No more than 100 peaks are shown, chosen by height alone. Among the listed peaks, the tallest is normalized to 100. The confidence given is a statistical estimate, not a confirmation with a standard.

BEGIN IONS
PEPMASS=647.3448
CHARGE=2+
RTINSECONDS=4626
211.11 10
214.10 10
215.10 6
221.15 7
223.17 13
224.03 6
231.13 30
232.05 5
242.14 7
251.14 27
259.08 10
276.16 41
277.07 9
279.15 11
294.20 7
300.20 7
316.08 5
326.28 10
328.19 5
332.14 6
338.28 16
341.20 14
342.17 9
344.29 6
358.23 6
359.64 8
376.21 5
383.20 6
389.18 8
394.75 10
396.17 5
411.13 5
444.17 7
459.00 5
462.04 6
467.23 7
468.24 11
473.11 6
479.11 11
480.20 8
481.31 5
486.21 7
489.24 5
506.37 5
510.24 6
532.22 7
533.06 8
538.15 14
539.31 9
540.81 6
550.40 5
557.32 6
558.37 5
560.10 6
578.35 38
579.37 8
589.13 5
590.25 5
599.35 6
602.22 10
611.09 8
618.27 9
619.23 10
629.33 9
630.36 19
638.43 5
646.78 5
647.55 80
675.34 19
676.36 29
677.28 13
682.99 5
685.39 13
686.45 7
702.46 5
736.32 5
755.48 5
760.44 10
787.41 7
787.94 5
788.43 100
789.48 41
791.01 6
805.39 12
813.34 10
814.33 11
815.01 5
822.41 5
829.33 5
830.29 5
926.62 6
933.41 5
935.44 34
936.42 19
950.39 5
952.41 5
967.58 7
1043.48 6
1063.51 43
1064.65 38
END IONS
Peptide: HLPDDPLFQLV - 99%
Modifications: none | Molecular formula: C61H92N14O17 | Theoretical neutral mass: 1292.6765 Da | Error: -1.1 ppm | Backbone bonds with an ion: 6 of 10 | Peptide ends: one end was not made by the enzyme | Stretches of unproven order: H1-L2, P3-D5, L10-V11
Assigned peaks: y2-NH3 at 214.10, a2 at 223.17, y2 at 231.13, b2 at 251.14, b6 2+ at 338.28, y3-H2O at 341.20, b7 2+ at 394.75, b8 2+ at 468.24, y4-NH3 at 489.24, y4 at 506.37, b5 at 578.35, b5 iso1 at 579.37, y5 at 619.23, b6 at 675.34, b7 at 788.43, b7 iso1 at 789.48, b8 at 935.44, b8 iso1 at 936.42, y9 at 1043.48, b9 at 1063.51

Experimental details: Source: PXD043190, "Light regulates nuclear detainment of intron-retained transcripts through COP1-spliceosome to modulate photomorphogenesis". Origin (species): Arabidopsis thaliana. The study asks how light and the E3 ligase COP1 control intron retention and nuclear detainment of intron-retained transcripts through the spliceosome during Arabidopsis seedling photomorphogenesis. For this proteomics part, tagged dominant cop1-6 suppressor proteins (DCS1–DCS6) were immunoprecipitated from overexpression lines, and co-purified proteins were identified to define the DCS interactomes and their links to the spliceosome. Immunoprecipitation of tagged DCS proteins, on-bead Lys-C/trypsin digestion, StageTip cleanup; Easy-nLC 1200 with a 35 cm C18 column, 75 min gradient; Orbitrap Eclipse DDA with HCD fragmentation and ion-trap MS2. Sample details: genotype: DCS6 overexpression (YFP tag); treatment: immunoprecipitation bait DCS6 (YFP tag). Peptides were produced with trypsin as the protease. Spectra were acquired by HCD fragmentation. Fragments were measured at unit resolution, so match them within 0.5 m/z.